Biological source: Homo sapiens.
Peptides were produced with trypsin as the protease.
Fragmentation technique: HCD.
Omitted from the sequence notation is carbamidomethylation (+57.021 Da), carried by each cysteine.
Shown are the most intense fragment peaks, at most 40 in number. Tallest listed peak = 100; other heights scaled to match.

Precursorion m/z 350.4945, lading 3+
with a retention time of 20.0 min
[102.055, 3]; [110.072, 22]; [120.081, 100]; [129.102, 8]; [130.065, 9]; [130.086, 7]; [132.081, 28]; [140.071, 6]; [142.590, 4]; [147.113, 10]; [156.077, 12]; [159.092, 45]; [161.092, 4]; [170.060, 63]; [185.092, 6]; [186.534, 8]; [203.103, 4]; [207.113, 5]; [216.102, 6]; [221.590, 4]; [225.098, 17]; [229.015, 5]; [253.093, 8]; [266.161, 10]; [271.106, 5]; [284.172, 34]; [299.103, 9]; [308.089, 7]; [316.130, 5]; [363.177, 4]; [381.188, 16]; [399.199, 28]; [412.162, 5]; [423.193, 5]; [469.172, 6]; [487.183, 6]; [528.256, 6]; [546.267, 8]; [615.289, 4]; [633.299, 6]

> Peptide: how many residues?
Number of residues: 8.

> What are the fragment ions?
147.113 [y1 +K] | 284.172 [y2 +H] | 142.590 [y2++] | 399.199 [y3 +N(deam)] | 546.267 [y4 +F] | 633.299 [y5 +S] | 316.130 [b2 +WE] | 129.102 [y1-H2O] | 130.086 [y1-NH3] | 266.161 [y2-H2O] | 381.188 [y3-H2O] | 528.256 [y4-H2O] | 615.289 [y5-H2O] | 423.193 [y7-H2O++] | 225.098 [int(N(deam)H-CO)] | 253.093 [int(N(deam)H)] | 102.055 [imm E] | 110.072 [imm H] | 120.081 [imm F] | 159.092 [imm W]

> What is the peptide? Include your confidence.
WETSFN(deam)HK, 0.99

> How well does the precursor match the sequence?
That is an error of +0.2 ppm, since the calculated m/z is 350.4944.

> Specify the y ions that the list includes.
y1, y2, y3, y4 and y5.

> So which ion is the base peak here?
The peak at m/z 120.081 is the ion imm F, which here means the immonium ion of phenylalanine.